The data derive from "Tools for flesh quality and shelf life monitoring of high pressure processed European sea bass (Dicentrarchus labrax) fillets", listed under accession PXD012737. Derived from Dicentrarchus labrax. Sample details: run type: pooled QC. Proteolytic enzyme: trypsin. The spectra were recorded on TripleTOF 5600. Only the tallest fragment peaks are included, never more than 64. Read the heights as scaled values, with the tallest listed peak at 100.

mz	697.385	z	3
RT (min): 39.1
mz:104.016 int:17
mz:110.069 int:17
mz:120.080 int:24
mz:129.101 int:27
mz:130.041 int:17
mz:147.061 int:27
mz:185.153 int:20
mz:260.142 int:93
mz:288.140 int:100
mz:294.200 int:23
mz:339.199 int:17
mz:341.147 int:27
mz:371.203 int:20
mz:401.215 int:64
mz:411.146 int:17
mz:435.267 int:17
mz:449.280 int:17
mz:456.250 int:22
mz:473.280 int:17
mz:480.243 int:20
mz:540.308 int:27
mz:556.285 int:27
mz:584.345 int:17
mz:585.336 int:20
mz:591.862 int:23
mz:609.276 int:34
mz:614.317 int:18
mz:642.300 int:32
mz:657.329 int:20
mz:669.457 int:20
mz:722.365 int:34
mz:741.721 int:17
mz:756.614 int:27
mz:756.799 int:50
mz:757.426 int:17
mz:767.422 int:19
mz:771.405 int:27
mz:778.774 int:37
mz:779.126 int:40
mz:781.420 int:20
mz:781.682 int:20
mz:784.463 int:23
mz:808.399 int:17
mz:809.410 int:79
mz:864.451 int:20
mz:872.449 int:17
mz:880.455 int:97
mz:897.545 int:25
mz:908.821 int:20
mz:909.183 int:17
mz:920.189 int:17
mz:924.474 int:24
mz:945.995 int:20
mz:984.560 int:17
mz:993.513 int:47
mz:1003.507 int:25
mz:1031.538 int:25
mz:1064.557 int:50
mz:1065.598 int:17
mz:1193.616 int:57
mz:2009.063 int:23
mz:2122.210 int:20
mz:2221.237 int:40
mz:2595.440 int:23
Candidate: RGIEKLSIEALASLEGEFK
Estimated probability: 99%
Alternatives: none in contention
Formula: C93H156N24O30; Calculated mass: 2089.1419 Da; Share of listed intensity explained: 33%; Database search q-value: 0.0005; Neutral mass: 2089.133 Da; Residues the ladder does not order: R1-E4, L6-S7, G16-K19
Ions assigned: 120.08: imm F, 129.10: y1-H2O+, 449.28: b8++, 456.25: b4+, 480.24: y4+, 540.31: b10-H2O++, 584.35: b5+, 609.28: y5+, 722.37: y6+, 767.42: b7-NH3+, 784.46: b7+, 809.41: y7+, 880.46: y8+, 897.55: b8+, 993.51: y9+, 1064.56: y10+, 1193.62: y11+